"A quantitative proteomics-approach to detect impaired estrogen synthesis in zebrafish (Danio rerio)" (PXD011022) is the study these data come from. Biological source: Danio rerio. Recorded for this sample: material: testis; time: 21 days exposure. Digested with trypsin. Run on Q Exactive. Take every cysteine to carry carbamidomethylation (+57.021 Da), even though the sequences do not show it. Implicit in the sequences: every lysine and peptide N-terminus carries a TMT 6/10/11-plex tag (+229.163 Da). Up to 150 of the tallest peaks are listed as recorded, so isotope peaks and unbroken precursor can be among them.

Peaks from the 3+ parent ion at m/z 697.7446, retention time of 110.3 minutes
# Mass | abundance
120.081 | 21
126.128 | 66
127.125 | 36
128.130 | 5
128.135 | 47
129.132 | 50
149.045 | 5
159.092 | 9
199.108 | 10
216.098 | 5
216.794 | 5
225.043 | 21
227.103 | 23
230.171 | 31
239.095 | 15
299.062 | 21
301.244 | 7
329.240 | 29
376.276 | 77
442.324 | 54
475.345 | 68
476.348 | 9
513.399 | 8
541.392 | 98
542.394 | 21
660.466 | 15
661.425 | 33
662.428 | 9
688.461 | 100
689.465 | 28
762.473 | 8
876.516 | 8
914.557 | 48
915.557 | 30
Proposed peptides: {"VIVFPELSTNTWVK": 0.99}
Modifications: only the fixed ones
Theoretical neutral mass: 2090.2182 Da
Error: -3.0 ppm
Intensity explained: 93%
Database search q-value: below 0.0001
Protein: Pentraxin family member (apcs, A0A8M1Q134)
Location: 31-44
Organism: Danio rerio
Neutral mass: 2090.212 Da
Fragment ions:
- 120.081: immonium F
- 126.128: reporter
- 127.125: reporter
- 128.130: reporter
- 128.135: reporter
- 129.132: reporter
- 159.092: immonium W
- 199.108: int(PE-CO)
- 216.098: int(TN)
- 227.103: int(PE)
- 230.171: intact tag
- 301.244: a1
- 329.240: b1
- 376.276: y1
- 442.324: b2
- 475.345: y2
- 476.348: y2 iso1
- 513.399: a3
- 541.392: b3
- 542.394: b3 iso1
- 660.466: a4
- 661.425: y3
- 662.428: y3 iso1
- 688.461: b4
- 689.465: b4 iso1
- 762.473: y4
- 876.516: y5
- 914.557: b6
- 915.557: b6 iso1